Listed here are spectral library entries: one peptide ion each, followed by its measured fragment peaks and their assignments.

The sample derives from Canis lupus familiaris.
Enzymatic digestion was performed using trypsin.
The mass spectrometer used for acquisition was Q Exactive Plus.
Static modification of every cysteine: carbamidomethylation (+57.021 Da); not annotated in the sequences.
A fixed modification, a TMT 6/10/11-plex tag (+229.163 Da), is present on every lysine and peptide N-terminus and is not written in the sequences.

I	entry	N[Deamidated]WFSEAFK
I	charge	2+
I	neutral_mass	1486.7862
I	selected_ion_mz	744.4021
| peak_mz | abundance | label |
| ---: | ---: | ---: |
| 101.0715 | 6 |  |
| 102.0557 | 4 | imm(E) |
| 104.0532 | 4 |  |
| 110.0716 | 37 |  |
| 112.0875 | 4 |  |
| 120.0809 | 22 | imm(F) |
| 133.0433 | 5 |  |
| 133.0606 | 3 |  |
| 136.0757 | 18 |  |
| 155.0814 | 5 |  |
| 159.0919 | 10 | imm(W) |
| 171.0763 | 4 |  |
| 173.0918 | 3 |  |
| 173.1287 | 5 |  |
| 173.1494 | 7 |  |
| 175.1189 | 7 |  |
| 175.1567 | 7 |  |
| 176.1600 | 8 |  |
| 183.1489 | 4 |  |
| 186.1526 | 4 |  |
| 188.1594 | 12 |  |
| 199.1080 | 3 |  |
| 201.1235 | 4 |  |
| 212.1024 | 4 |  |
| 229.1662 | 3 |  |
| 230.1701 | 100 | whole tag |
| 245.1274 | 4 |  |
| 248.1807 | 40 |  |
| 273.2121 | 26 |  |
| 301.2428 | 4 |  |
| 315.2592 | 6 |  |
| 329.2395 | 4 |  |
| 343.2527 | 10 |  |
| 344.1957 | 5 |  |
| 345.1971 | 100 | b1 |
| 376.2755 | 51 | y1 |
| 442.3225 | 10 |  |
| 458.2802 | 5 |  |
| 460.3107 | 6 |  |
| 473.3244 | 6 |  |
| 489.3591 | 3 |  |
| 513.3371 | 5 |  |
| 523.3437 | 11 | y2 |
| 531.2766 | 9 | b2 |
| 541.3891 | 10 |  |
| 566.3520 | 9 |  |
| 588.3546 | 9 |  |
| 594.3835 | 9 | y3 |
| 616.8687 | 6 |  |
| 650.3503 | 3 | a3 |
| 654.4758 | 4 |  |
| 678.3431 | 5 | b3 |
| 723.4185 | 4 | y4 |
| 810.4599 | 9 | y5 |
| 816.4237 | 3 |  |
| 832.4702 | 7 |  |
| 866.4099 | 3 |  |
| 894.4185 | 7 | b5 |
| 957.5148 | 7 | y6 |
| 965.4552 | 5 | b6 |
| 1143.5997 | 23 | y7 |
| 1329.6477 | 4 |  |
| 1330.6648 | 11 |  |
| 1332.6589 | 6 |  |
$$$$
Match confidence: 0.99